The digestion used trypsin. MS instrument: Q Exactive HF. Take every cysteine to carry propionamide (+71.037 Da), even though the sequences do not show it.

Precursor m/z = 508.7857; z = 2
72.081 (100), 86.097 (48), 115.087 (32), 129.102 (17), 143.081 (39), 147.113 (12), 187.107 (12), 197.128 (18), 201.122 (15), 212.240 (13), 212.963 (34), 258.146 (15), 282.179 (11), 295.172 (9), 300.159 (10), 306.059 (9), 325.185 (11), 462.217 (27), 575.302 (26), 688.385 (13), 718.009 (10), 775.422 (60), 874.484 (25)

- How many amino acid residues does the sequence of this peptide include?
  The peptide is 10 residues long.

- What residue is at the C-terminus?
  Lysine [K].

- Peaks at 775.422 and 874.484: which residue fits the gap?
  The spacing of 99.062 matches valine (V), whose residue mass is 99.068.

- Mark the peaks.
  72.081 V immonium, 775.422 y7, 86.097 L/I immonium, 143.081 b2, 115.087 a2, 462.217 y4, 575.302 y5, 874.484 y8, 129.102 y1-H2O, 258.146 y2-H2O, 201.122 internal-SL, 688.385 y6, 147.113 y1, 187.107 internal-VS

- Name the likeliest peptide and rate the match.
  {"AAVSLLGEEK": "confident"}

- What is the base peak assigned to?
  That's V immonium at m/z 72.081, in other words the immonium ion of valine.